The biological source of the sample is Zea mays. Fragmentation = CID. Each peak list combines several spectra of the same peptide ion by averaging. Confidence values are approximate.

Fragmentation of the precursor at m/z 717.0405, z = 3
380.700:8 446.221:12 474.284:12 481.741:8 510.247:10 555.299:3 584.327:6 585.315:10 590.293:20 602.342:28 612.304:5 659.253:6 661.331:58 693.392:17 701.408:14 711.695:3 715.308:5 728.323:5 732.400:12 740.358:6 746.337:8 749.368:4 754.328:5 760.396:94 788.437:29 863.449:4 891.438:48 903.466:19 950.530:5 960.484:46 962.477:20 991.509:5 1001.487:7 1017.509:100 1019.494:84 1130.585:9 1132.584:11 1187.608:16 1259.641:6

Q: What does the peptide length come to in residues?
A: Peptide length = 22 residues.

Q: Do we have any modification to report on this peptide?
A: None.

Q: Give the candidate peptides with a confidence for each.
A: AAHPNVAVMAGLGGDSVQDIVK (99%)

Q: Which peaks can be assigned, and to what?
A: y4 at 474.284 | y5 at 602.342 | y6 at 701.408 | y7 at 788.437 | y8 at 903.466 | y9 at 960.484 | y10 at 1017.509 | y11 at 1130.585 | y12 at 1187.608 | b6 at 590.293 | b7 at 661.331 | b8 at 760.396 | b8++ at 380.700 | b9 at 891.438 | b9++ at 446.221 | b10 at 962.477 | b10++ at 481.741 | b11 at 1019.494 | b11++ at 510.247 | b12 at 1132.584 | y5-H2O at 584.327 | y5-NH3 at 585.315 | b11-H2O at 1001.487 | a8 at 732.400 | a9 at 863.449 | a11 at 991.509 | int PNVAVM at 612.304

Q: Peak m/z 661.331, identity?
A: The ion b7 gives the peak at m/z 661.331; it corresponds to the first 7 residues (AAHPNVA), charge 1+.

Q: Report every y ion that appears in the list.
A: y4, y5, y6, y7, y8, y9, y10, y11 and y12.